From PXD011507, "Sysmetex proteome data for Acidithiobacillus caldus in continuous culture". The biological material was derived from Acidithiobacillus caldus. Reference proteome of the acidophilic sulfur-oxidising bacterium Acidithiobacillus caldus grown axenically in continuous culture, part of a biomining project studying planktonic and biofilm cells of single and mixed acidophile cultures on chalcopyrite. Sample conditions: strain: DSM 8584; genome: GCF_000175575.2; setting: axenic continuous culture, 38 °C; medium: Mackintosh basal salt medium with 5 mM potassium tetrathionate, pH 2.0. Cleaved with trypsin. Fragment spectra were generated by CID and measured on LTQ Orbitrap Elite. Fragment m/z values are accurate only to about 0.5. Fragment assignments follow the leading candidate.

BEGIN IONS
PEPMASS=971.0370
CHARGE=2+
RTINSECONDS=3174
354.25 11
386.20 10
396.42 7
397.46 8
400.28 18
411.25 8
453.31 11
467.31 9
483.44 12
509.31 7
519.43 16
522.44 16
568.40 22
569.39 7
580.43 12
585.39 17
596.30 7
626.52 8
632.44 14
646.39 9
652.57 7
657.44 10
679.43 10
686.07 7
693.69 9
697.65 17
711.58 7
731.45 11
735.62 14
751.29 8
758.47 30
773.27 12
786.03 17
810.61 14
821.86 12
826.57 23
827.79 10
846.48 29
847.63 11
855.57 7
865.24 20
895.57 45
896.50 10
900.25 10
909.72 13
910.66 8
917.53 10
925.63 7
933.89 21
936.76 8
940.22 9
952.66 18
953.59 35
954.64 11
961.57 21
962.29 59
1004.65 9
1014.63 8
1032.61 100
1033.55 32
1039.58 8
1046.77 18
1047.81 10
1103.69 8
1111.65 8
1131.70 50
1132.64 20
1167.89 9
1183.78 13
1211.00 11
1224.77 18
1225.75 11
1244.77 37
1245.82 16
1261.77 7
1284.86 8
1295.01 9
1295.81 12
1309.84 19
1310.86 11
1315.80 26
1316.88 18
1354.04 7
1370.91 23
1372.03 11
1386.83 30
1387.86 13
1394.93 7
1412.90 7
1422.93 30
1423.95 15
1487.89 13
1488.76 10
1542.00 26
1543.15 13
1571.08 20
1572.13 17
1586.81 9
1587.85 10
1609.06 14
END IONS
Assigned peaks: y9+ = 1032.61, precursor-H2O++ = 962.29, y10+ = 1131.70, y8+ = 895.57, y11+ = 1244.77, y9+ 13C = 1033.55, y7+ = 758.47, y13+ = 1386.83, b15+ = 1542.00, y12+ = 1315.80, y17++ = 865.24, y15+ = 1571.08, y10+ 13C = 1132.64, y4+ = 400.28, b11+ = 1046.77, y12+ 13C = 1316.88, b8+ = 697.65, y15+ 13C = 1572.13, y15++ = 786.03, y11+ 13C = 1245.82, b9+ = 810.61, b12+ = 1183.78, b15+ 13C = 1543.15, b10+ = 909.72, y13+ 13C = 1387.86, b8-H2O+ = 679.43, y8+ 13C = 896.50, b11+ 13C = 1047.81, y6+ = 657.44, b13+ = 1284.86, b7+ = 626.52, b10+ 13C = 910.66, y9-H2O+ = 1014.63, b17++ = 855.57, b14+ = 1412.90, b14-H2O+ = 1394.93
Shortlist:
1) LVSAALAALVHHTQEPARG (confident)
Mods: none | Chemical formula: C85H141N27O25 | Precursor error: +0.1 ppm | Bonds covered: 13 of 18 | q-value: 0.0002 | Protein: Phosphate acetyltransferase (BAE27_13435, A0A1E7YSK6) | Protein positions: 289-307 | Observed mass: 1940.059 Da